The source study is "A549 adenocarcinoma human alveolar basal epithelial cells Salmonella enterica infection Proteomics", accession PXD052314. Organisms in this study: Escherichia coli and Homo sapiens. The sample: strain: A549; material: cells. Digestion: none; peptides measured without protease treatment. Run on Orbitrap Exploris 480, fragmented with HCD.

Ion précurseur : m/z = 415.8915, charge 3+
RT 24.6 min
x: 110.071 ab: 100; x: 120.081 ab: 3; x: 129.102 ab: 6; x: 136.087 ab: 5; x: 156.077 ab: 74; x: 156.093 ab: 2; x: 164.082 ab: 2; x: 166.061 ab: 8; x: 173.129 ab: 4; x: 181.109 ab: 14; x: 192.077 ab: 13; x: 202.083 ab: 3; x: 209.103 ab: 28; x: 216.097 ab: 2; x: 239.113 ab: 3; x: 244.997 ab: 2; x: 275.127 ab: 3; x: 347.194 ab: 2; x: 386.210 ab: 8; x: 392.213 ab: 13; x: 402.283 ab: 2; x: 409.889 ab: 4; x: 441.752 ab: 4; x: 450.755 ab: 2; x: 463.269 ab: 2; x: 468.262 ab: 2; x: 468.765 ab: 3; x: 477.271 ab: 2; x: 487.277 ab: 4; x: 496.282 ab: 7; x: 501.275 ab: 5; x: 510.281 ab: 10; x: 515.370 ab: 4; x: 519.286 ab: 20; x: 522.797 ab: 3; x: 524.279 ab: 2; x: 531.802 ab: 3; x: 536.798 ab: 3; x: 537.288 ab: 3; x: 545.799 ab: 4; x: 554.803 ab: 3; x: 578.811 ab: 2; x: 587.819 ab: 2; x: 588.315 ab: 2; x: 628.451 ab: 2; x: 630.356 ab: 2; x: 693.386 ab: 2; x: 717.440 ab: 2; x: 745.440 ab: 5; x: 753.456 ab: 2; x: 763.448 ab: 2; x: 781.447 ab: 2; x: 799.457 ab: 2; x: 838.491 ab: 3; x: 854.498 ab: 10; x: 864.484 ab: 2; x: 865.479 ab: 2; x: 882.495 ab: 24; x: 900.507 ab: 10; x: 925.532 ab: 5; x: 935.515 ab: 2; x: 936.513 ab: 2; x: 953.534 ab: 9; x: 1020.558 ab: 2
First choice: AHTNLRLFHH
Match probability: 99%
Close rivals: none
Molecular formula: C56H84N20O13
Precursor error: -0.0 ppm
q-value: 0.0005
Neutral mass: 1244.653 Da
Order not fixed by the main ion series: N4-L5, L7-F8
Fragment assignments:
x: 110.071 ab: 100 id: imm. H; x: 120.081 ab: 3 id: imm. F; x: 129.102 ab: 6 id: ?; x: 136.087 ab: 5 id: ?; x: 156.077 ab: 74 id: y1; x: 156.093 ab: 2 id: ?; x: 164.082 ab: 2 id: ?; x: 166.061 ab: 8 id: ?; x: 173.129 ab: 4 id: ?; x: 181.109 ab: 14 id: a2; x: 192.077 ab: 13 id: ?; x: 202.083 ab: 3 id: ?; x: 209.103 ab: 28 id: b2; x: 216.097 ab: 2 id: internal-TN; x: 239.113 ab: 3 id: internal-HT; x: 244.997 ab: 2 id: ?; x: 275.127 ab: 3 id: y2-H2O; x: 347.194 ab: 2 id: b6²⁺; x: 386.210 ab: 8 id: ?; x: 392.213 ab: 13 id: y9³⁺; x: 402.283 ab: 2 id: ?; x: 409.889 ab: 4 id: precursor-H2O³⁺; x: 441.752 ab: 4 id: ?; x: 450.755 ab: 2 id: ?; x: 463.269 ab: 2 id: ?; x: 468.262 ab: 2 id: b8-H2O²⁺; x: 468.765 ab: 3 id: y7²⁺; x: 477.271 ab: 2 id: b8²⁺; x: 487.277 ab: 4 id: ?; x: 496.282 ab: 7 id: ?; x: 501.275 ab: 5 id: ?; x: 510.281 ab: 10 id: y8-H2O²⁺; x: 515.370 ab: 4 id: ?; x: 519.286 ab: 20 id: y8²⁺; x: 522.797 ab: 3 id: ?; x: 524.279 ab: 2 id: ?; x: 531.802 ab: 3 id: ?; x: 536.798 ab: 3 id: b9-H2O²⁺; x: 537.288 ab: 3 id: b5; x: 545.799 ab: 4 id: b9²⁺; x: 554.803 ab: 3 id: ?; x: 578.811 ab: 2 id: y9-H2O²⁺; x: 587.819 ab: 2 id: y9²⁺; x: 588.315 ab: 2 id: y9²⁺ isotope; x: 628.451 ab: 2 id: ?; x: 630.356 ab: 2 id: ?; x: 693.386 ab: 2 id: b6; x: 717.440 ab: 2 id: ?; x: 745.440 ab: 5 id: ?; x: 753.456 ab: 2 id: ?; x: 763.448 ab: 2 id: ?; x: 781.447 ab: 2 id: ?; x: 799.457 ab: 2 id: ?; x: 838.491 ab: 3 id: ?; x: 854.498 ab: 10 id: ?; x: 864.484 ab: 2 id: ?; x: 865.479 ab: 2 id: ?; x: 882.495 ab: 24 id: ?; x: 900.507 ab: 10 id: ?; x: 925.532 ab: 5 id: a8; x: 935.515 ab: 2 id: b8-H2O; x: 936.513 ab: 2 id: y7; x: 953.534 ab: 9 id: b8; x: 1020.558 ab: 2 id: ?